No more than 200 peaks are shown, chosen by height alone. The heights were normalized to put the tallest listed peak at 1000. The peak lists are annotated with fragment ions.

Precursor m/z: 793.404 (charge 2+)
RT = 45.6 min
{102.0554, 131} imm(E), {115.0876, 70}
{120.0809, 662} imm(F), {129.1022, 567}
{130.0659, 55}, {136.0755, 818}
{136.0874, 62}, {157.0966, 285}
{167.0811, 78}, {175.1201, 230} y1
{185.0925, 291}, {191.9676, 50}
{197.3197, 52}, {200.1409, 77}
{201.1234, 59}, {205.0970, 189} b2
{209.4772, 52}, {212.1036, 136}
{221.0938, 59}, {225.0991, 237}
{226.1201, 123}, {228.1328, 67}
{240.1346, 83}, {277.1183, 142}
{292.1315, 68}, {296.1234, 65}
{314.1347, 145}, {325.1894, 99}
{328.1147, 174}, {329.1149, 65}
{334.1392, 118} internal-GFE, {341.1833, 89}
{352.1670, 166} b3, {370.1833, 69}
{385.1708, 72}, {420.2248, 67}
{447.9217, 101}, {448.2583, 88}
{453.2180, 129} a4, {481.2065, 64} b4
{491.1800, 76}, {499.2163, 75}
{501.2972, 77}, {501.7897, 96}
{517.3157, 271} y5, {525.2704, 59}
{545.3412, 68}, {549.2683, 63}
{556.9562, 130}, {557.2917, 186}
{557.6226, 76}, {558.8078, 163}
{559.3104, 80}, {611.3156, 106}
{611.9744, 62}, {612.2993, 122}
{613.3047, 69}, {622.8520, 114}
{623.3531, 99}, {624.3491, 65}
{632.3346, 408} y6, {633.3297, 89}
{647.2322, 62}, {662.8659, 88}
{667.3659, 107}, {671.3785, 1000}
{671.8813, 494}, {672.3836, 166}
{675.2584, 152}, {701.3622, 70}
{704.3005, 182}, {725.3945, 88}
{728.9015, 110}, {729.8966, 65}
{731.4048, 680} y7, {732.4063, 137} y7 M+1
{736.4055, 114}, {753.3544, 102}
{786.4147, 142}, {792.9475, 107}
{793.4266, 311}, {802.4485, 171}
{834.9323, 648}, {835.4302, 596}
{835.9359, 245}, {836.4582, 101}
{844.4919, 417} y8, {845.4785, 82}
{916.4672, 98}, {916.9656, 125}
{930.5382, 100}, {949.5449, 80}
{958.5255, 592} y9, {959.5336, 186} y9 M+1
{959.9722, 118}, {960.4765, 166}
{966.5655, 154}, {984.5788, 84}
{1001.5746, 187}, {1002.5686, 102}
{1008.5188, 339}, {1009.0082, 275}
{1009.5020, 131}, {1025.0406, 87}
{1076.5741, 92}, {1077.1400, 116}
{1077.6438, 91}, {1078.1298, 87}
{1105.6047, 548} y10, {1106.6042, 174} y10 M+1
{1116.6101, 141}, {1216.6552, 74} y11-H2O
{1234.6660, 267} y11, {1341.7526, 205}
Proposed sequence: FGFEFNLVDTAGIR
Probability correct: 0.99
Also possible: n/a
PTMs: none
Elemental formula: C74H108N18O21
Bonds covered: 9 of 13
Protein: GTPase Der (der, F0RBS3)
Precursor neutral mass: 1584.793 Da

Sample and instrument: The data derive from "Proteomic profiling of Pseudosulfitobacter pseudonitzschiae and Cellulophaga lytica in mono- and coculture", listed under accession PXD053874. Species listed for the study: Cellulophaga lytica and Pseudosulfitobacter pseudonitzschiae. Conditions of this sample: material: cells from agar colonies; medium: RMAR agar (1.2% agar). Proteins were subjected to digestion with trypsin. Note that the data were acquired on Orbitrap Exploris 480 with HCD fragmentation.